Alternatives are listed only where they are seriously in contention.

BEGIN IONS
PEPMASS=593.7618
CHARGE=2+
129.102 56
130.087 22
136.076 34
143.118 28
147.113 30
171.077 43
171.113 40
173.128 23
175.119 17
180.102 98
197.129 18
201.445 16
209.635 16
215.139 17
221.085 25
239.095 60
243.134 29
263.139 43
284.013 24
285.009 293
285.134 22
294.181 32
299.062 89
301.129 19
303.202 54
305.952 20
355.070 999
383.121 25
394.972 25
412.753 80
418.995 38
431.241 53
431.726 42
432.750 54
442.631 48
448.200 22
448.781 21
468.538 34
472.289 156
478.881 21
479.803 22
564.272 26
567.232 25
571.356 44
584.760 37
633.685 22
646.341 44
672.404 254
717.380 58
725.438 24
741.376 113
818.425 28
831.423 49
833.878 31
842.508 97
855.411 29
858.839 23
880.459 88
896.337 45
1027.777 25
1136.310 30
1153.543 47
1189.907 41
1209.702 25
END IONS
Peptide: ESDNFYHFK
Probability: 90%
Modified residues: none | Calculated monoisotopic mass: 1185.5091 Da | Mass error: -0.0 ppm | Explained intensity: 10% | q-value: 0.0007 | Measured neutral mass: 1185.509 Da | Order not shown by the fragments: E1-D3, F5-Y6
Fragment annotation: 129.102: y1-H2O, 130.087: y1-NH3, 136.076: Imm-Y, 147.113: y1, 294.181: y2, 431.241: y3, 584.760: prec-H2O^2, 741.376: y5, 855.411: y6

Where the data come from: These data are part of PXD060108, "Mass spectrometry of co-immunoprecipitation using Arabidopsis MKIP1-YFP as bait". Biological source: Arabidopsis thaliana. Soluble leaf proteins immunoprecipitated with anti-YFP µMACS beads; TCA precipitation, microwave trypsin digestion, optional Phoenix cleanup; nanoAcquity C18 90-min gradient, Q Exactive DDA top12 HCD; MaxQuant. Sample details: strain: Col-0; extract: anti-YFP co-immunoprecipitate. Peptides were generated by digestion with trypsin. The spectra were recorded on Q Exactive. Fragments with a clear isotope pattern were recalculated as singly charged ions.